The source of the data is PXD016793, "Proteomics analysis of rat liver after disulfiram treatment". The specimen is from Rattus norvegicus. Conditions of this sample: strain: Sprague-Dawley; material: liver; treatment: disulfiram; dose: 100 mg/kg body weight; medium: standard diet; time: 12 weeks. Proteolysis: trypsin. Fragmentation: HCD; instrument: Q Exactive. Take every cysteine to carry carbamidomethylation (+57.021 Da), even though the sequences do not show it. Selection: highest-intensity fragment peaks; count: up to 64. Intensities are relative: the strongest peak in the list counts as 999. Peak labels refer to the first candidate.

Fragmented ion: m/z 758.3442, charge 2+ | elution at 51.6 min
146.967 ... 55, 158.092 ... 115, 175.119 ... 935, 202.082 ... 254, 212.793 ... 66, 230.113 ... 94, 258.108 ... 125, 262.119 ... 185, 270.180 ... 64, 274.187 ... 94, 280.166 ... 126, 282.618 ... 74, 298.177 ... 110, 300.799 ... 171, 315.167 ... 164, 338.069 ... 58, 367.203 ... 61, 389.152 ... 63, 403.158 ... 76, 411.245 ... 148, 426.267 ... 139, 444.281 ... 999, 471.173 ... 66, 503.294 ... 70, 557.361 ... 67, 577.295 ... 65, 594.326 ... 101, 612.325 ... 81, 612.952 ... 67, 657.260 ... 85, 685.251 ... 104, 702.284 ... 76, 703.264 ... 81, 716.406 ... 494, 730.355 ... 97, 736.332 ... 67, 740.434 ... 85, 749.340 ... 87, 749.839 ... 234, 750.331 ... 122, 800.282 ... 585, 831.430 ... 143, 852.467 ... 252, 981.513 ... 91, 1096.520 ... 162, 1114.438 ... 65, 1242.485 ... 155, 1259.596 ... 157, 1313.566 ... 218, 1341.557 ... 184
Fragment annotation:
m/z 175.119: y1
m/z 274.187: y2
m/z 503.294: y4
m/z 716.406: y6
m/z 831.430: y7
m/z 262.119: b2
m/z 685.251: b6
m/z 800.282: b7
m/z 1114.438: b10
m/z 1242.485: b11
m/z 1341.557: b12
m/z 158.092: y1-NH3
m/z 403.158: b4-NH3
m/z 657.260: a6
m/z 1313.566: a12
m/z 749.340: parent-H2O(2+)
m/z 749.839: parent-NH3(2+)
m/z 202.082: int NS
m/z 230.113: int TQ
m/z 315.167: int NVT
Possible sequences:
1. FNSANEDNVTQVR + a sodium ion in place of a proton (+21.982 Da) (site open): 0.90
Protein: Catalase (Cat, P04762)
Location: 432-444
Measured neutral mass: 1514.674 Da